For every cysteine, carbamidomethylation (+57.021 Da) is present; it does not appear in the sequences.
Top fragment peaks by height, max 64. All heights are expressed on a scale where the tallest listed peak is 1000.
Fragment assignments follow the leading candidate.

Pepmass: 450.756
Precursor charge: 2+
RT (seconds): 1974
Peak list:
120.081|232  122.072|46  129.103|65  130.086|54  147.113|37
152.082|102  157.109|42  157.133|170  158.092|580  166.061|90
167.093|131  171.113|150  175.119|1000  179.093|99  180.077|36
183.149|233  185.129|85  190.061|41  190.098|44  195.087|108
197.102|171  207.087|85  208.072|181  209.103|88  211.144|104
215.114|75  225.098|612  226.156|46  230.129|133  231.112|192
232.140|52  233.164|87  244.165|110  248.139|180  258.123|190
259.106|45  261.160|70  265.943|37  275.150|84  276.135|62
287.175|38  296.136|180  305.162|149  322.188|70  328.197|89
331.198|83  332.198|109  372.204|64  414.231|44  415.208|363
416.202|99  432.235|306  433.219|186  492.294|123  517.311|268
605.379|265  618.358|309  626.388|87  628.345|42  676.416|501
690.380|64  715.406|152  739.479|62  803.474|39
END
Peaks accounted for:
120.081,F immonium
157.109,y1-H2O
157.133,int(AL-CO)
158.092,y1-NH3
171.113,int(LG)
175.119,y1
185.129,int(AL)
197.102,a2
207.087,b2-H2O
209.103,int(HA)
215.114,y2-NH3
225.098,b2
232.140,y2
233.164,int(LF-CO)
261.160,int(LF)
296.136,b3
322.188,int(HAL)
328.197,y3-NH3
332.198,int(ALF)
492.294,y4
605.379,y5
676.416,y6
Peptide candidates:
1. SHALFLGR [0.99]
Modified residues: none
Molecular formula: C41H65N13O10
Backbone bonds with an ion: 5 of 7
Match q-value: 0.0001
Protein: Glutamine--fructose-6-phosphate aminotransferase [isomerizing] (glmS, B4F0F0)
Position in protein: 465-472
Observed mass: 899.497 Da
Order not fixed by the main ion series: S1-H2, F5-L6

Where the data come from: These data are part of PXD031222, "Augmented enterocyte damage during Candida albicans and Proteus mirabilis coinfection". Species listed for the study: Candida albicans and Proteus mirabilis HI4320. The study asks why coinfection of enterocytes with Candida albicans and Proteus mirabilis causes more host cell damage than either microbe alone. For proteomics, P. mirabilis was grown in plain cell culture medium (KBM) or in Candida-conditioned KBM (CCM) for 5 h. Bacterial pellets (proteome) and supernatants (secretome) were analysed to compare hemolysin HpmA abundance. Sample conditions: strain: HI4320; medium: KBM cell culture medium; treatment: none (unconditioned medium); time: 5 h. The proteins underwent trypsin digestion. The measurements were made on Q Exactive HF.